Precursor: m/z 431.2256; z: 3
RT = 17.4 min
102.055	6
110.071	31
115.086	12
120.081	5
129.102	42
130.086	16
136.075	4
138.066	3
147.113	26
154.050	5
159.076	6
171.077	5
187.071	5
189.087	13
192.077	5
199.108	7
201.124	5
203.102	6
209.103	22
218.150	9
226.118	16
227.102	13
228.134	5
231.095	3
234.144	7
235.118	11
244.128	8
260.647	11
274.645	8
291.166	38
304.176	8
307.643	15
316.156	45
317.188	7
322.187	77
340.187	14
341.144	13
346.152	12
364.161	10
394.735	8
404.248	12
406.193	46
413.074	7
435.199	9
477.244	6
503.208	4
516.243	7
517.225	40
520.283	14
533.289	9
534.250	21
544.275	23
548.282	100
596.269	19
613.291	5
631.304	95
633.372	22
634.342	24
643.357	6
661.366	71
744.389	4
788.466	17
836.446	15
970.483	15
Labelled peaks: 102.055 (imm E) | 110.071 (imm H) | 129.102 (y1-18) | 130.086 (y1-17) | 147.113 (y1) | 199.108 (int(PE-28)) | 209.103 (int(AH)) | 226.118 (int(PQ)) | 227.102 (int(PE)) | 234.144 (y2) | 235.118 (int(HP)) | 274.645 (b5(2+)) | 291.166 (y3) | 304.176 (b3-18) | 307.643 (y6-17(2+)) | 316.156 (y6(2+)) | 322.187 (b3) | 340.187 (int(PEL)) | 341.144 (int(PQD)) | 346.152 (int(HPE-18)) | 364.161 (int(HPE)) | 406.193 (y4) | 435.199 (int(AHPE)) | 477.244 (int(HPEL)) | 516.243 (y5-18) | 517.225 (y5-17) | 520.283 (a5) | 534.250 (y5) | 548.282 (b5) | 613.291 (y6-18) | 631.304 (y6) | 633.372 (a6) | 643.357 (b6-18) | 661.366 (b6) | 744.389 (y7) | 970.483 (y9)
Suggested sequence: LAHPELPQDGSK
Conf.: very high, 99%
PTMs: none | Formula: C56H90N16O19 | Mass error: -1.4 ppm | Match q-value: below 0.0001 | Order not shown by the fragments: L1-H3, P4-E5
Probable second peptide in the scan: KDGVSGITESVAK/3 at m/z 430.90, with 218.150 (y2) | 244.128 (b2) | 404.248 (y4) | 533.289 (y5) | 544.275 (b6) | 634.342 (y6)

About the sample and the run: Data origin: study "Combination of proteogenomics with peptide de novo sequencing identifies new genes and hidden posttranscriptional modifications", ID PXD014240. Sample origin: Sordaria macrospora. Cleavage enzyme: trypsin.